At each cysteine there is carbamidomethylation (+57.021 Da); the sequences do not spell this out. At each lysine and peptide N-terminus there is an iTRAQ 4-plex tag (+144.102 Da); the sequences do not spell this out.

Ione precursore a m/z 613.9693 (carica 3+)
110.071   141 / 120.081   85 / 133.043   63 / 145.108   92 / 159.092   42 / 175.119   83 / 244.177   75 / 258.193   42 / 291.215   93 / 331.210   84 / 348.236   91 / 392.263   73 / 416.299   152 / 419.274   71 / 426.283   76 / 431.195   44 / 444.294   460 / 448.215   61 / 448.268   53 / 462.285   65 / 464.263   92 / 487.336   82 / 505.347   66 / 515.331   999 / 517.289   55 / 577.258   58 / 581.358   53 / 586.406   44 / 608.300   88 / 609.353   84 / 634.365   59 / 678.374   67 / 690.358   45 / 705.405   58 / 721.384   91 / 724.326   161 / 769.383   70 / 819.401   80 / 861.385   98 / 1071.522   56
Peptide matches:
1. LFGFCPLHFEGSER [very strong, 99%]
Chemical formula: C82[13C]3H122N21[15N]O22S; Monoisotopic mass: 1838.8896 Da; Mass error: -1.9 ppm; Bond coverage: 9 of 13; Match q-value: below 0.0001; Organism: Mus musculus; Precursor neutral mass: 1838.886 Da; Stretches of unproven order: F2-G3, P6-L7, G11-E13
Ions assigned: H immonium = 110.071; F immonium = 120.081; C(cam) immonium = 133.043; cleaved tag = 145.108; y1 = 175.119; b1 = 258.193; y7^2 = 431.195; y4 = 448.215; b3 = 462.285; y5 = 577.258; a4 = 581.358; p-17^3 = 608.300; b4 = 609.353; y6 = 724.326; b5 = 769.383; y7 = 861.385; y9 = 1071.522

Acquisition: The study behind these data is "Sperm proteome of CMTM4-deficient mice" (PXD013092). Species sampled: Mus musculus. Sample conditions: material: sperm; itraq mix: Cmtm4 knockout and wild type. Digestion protease: trypsin. Acquired on Q Exactive.